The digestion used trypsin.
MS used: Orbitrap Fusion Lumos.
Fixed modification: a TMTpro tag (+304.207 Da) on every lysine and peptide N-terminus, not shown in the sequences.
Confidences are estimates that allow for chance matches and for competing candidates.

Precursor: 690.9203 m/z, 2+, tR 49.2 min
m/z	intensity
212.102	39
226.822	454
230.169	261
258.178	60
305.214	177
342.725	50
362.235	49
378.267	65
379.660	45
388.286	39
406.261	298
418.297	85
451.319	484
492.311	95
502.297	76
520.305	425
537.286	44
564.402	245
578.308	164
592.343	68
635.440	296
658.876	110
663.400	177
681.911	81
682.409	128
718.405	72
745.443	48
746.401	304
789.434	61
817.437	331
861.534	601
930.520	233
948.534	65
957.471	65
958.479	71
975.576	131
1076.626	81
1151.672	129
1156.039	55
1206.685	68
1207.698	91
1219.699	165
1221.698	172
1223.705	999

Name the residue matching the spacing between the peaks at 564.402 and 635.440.
With a residue mass of 71.037, alanine (A) matches the gap of 71.038.

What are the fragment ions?
451.319 -> y1 | 564.402 -> y2 | 635.440 -> y3 | 861.534 -> y5 | 975.576 -> y6 | 406.261 -> b1 | 520.305 -> b2 | 746.401 -> b4 | 817.437 -> b5 | 930.520 -> b6 | 502.297 -> b2-H2O | 378.267 -> a1 | 492.311 -> a2 | 718.405 -> a4 | 681.911 -> prec-H2O++ | 682.409 -> prec-NH3++ | 212.102 -> int. NP | 305.214 -> intact tag

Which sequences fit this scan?
TNPEALK (99%)

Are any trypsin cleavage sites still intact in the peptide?
There are none.

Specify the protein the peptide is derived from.
Putative polysaccharide deacetylase (Bd3279, Q6MI90), residues 209 to 215.

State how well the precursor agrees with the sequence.
Expected m/z 690.9208; deviation -0.7 ppm.

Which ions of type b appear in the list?
b1, b2, b4, b5 and b6.